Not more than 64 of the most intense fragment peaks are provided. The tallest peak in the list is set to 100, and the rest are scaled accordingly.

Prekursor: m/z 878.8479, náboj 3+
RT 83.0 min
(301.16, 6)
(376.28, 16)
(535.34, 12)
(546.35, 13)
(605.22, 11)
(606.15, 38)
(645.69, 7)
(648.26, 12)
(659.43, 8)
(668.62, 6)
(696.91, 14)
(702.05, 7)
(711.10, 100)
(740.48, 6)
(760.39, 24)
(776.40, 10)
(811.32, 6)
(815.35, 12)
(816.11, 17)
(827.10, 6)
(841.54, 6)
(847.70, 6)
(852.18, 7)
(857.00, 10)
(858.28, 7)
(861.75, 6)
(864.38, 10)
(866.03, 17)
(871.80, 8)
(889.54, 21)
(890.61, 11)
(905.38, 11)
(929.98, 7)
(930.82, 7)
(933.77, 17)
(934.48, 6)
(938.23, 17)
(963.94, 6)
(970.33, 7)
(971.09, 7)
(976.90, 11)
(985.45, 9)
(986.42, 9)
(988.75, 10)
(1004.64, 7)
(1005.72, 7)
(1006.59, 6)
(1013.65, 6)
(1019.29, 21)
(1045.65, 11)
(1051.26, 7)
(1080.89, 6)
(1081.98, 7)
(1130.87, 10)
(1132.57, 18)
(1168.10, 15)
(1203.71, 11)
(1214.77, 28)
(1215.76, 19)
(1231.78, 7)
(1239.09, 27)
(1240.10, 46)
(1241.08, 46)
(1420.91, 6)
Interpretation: (+229.16)-AAYLQETGK(+229.16)PLDETLK(+42.01)K(+229.16)
Est. probability: 99%
Modified residues: a TMT 6/10/11-plex tag on the N-terminus, a TMT 6/10/11-plex tag on K9, acetylation on K16 and a TMT 6/10/11-plex tag on K17
Monoisotopic mass: 2633.5249 Da
Bonds covered: 13 of 16
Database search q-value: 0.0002
Source protein: Annexin A1 (ANXA1, P04083)
Protein positions: 82-98
Measured neutral mass: 2633.522 Da
Order not fixed by the main ion series: T7-K9, P10-L11
Annotated peaks:
376.28  y1
546.35  y2
659.43  y3
760.39  y4
889.54  y5
1004.64  y6
1214.77  y8
1132.57  y15++
1168.10  y16++
301.16  b1
535.34  b3
648.26  b4
776.40  b5
905.38  b6
1420.91  b9
711.10  b9++
816.11  b11++
938.23  b13++
988.75  b14++
702.05  b9-H2O++
864.38  b12-H2O++
857.00  y11-NH3++ or y11-H2O++
890.61  y5 M+1
1215.76  y8 M+1

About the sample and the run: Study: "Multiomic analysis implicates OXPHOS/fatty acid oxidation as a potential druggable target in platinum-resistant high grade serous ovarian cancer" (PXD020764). Taxonomy: Homo sapiens. Recorded for this sample: material: cells; health: high grade serous ovarian cancer; extract: acetyl-lysine peptide enrichment (acetylome); multiplexed conditions: cell line pairs (platinum-sensitive and resistant), carboplatin 8 h, 24 h or vehicle, plus bridge channel. enzyme=trypsin. Run on Orbitrap Fusion, fragmented with CID. Fragments were measured at unit resolution, so match them within 0.5 m/z.